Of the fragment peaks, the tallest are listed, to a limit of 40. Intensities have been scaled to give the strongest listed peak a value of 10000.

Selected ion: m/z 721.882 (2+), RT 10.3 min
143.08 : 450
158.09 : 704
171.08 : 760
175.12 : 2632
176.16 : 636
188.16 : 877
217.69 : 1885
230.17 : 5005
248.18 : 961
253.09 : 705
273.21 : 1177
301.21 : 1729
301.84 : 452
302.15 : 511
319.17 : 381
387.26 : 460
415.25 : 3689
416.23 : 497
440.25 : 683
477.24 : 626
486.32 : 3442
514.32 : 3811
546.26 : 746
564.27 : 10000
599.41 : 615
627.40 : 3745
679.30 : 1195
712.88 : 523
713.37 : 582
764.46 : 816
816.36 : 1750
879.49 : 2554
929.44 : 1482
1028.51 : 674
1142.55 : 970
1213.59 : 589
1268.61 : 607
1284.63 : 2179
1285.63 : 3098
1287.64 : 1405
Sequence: (tmt)-ANVIHDSGTGSR - almost certain
Modified residues: a TMT 6/10/11-plex tag on the N-terminus
Chemical formula: C56[13C]4H100N19[15N]O21
Monoisotopic mass: 1441.7476 Da
Cleavages seen: 9 of 11
Protein match: Hemocyanin type 1 (A0A7R6RYX0)
Neutral mass: 1441.749 Da
Order not fixed by the main ion series: G8-T9, G10-S11
Fragment matches: 158.09 is y1-17, 175.12 is y1, 230.17 is whole tag, 253.09 is int(HD), 273.21 is a1, 301.21 is b1, 302.15 is y3-17, 319.17 is y3, 387.26 is a2, 415.25 is b2, 440.25 is b6^2, 477.24 is y5, 486.32 is a3, 514.32 is b3, 546.26 is y6-18, 564.27 is y6, 599.41 is a4, 627.40 is b4, 679.30 is y7, 712.88 is p-18^2, 713.37 is p-17^2, 764.46 is b5, 816.36 is y8, 879.49 is b6, 929.44 is y9, 1028.51 is y10, 1142.55 is y11

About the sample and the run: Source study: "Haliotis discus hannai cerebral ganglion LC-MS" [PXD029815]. Derived from Haliotis discus hannai. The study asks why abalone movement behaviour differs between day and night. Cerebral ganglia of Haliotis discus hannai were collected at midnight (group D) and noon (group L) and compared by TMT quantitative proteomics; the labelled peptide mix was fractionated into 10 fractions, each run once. Conditions of this sample: run type: fraction series; material: cerebral ganglion; time of day: 00:00 (group D) and 12:00 (group L) mixed in TMT set. Protein digestion was performed with trypsin. Instrument: LTQ FT; fragmentation: HCD.